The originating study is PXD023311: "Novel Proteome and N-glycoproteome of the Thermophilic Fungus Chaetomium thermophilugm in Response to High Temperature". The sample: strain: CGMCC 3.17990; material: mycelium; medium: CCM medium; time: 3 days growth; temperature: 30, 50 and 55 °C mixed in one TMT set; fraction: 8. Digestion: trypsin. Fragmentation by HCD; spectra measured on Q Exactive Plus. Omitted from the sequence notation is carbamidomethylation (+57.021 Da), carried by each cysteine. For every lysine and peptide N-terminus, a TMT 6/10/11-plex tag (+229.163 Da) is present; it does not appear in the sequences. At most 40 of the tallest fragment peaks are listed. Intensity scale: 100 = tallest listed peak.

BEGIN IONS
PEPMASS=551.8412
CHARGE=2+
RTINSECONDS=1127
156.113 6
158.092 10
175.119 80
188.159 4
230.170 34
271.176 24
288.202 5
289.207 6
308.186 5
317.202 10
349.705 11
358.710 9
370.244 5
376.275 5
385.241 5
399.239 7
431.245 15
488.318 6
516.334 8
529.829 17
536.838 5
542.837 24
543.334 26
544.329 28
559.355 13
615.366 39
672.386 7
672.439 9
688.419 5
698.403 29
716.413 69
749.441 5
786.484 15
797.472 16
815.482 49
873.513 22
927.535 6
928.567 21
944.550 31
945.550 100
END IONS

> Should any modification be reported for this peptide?
The answer is no.

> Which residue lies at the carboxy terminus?
Arginine, written R.

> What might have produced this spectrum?
SNLATVLR
Probability correct: 0.99
Other candidates: -

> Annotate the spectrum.
y1 = 175.119; y2 = 288.202; y4 = 488.318; y5 = 559.355; y6 = 672.439; y7 = 786.484; b1 = 317.202; b2 = 431.245; b3 = 544.329; b4 = 615.366; b5 = 716.413; b6 = 815.482; b7 = 928.567; y1-NH3 = 158.092; y2-NH3 = 271.176; y3-NH3 = 370.244; b5-H2O = 698.403; b6-H2O = 797.472; a1 = 289.207; a3 = 516.334; a5 = 688.419; p-H2O++ = 542.837; p-NH3++ = 543.334; int. LATV = 385.241; tag ion = 230.170

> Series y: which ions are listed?
y1, y2, y4, y5, y6 and y7.

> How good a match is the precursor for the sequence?
The calculated value is m/z 551.8427, and the resulting error is -2.8 ppm.